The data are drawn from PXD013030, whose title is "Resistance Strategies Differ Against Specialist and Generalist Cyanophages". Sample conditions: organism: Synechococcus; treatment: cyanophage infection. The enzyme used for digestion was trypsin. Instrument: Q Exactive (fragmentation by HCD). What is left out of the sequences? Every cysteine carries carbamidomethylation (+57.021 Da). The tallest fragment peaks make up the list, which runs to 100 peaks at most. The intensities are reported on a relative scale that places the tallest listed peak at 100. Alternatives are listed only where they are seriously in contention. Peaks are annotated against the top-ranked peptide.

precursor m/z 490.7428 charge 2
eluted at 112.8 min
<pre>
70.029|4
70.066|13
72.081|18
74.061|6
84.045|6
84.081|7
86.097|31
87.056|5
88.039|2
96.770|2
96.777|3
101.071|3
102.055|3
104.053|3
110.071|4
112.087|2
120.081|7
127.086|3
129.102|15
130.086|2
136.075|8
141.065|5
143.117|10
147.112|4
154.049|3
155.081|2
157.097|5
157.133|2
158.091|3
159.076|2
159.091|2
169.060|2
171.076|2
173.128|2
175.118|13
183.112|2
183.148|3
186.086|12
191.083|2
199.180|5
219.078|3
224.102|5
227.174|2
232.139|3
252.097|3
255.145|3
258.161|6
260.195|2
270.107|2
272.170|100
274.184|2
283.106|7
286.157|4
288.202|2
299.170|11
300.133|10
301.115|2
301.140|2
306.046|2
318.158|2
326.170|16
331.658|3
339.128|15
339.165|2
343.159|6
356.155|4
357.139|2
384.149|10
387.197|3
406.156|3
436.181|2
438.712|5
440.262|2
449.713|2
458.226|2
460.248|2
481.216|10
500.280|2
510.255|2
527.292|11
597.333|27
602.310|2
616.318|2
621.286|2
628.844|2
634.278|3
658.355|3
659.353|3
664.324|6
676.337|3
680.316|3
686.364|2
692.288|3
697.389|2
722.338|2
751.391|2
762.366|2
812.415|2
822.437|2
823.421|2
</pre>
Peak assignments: 175.118 -> y1; 272.170 -> y2; 387.197 -> y3; 500.280 -> y4; 597.333 -> y5; 299.170 -> y5(2+); 270.107 -> b3; 384.149 -> b4; 158.091 -> y1-NH3; 255.145 -> y2-NH3; 252.097 -> b3-H2O; 692.288 -> b7-NH3; 84.045 -> a1; 171.076 -> a2; 356.155 -> a4; 141.065 -> SA-H2O internal; 159.076 -> SA internal; 186.086 -> AN internal; 326.170 -> PLD internal; 70.066 -> P immonium; 86.097 -> L/I immonium; 87.056 -> N immonium; 88.039 -> D immonium; 101.071 -> Q immonium; 112.087 -> R-NH3 immonium
Proposed peptides: {"[Gln->pyro-Glu]-QSANPLDPR": "high"}
Modifications: cyclisation to pyroglutamate on the N-terminus | Formula: C41H65N13O15 | Error: -1.3 ppm | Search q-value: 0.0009